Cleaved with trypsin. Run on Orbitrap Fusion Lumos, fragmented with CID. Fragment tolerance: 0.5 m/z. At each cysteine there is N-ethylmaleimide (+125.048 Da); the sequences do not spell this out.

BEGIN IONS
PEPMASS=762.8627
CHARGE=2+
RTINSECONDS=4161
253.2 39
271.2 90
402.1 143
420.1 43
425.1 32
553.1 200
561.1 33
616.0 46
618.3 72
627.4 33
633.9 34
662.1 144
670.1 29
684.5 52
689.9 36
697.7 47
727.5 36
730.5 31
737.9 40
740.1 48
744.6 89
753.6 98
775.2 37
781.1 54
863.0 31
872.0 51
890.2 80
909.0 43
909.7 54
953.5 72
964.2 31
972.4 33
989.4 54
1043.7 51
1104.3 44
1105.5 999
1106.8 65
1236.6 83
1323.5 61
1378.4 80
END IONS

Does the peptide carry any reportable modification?
The answer is no.

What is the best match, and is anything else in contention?
NSSMPVQDIQMFK 99%

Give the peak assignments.
y3 = 425.1, y4 = 553.1, y6 = 781.1, y9 = 1105.5, y10 = 1236.6, y11 = 1323.5, y11++ = 662.1, b4 = 420.1, b6 = 616.0, b9 = 972.4, b12 = 1378.4, b3-H2O = 271.2, b4-H2O = 402.1, precursor-H2O++ = 753.6

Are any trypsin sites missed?
No.

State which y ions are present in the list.
y3, y4, y6, y9, y10 and y11.

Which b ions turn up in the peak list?
b4, b6, b9 and b12.

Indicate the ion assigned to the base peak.
Peak m/z 1105.5 -> y9: the last 9 residues (PVQDIQMFK), charge 1+.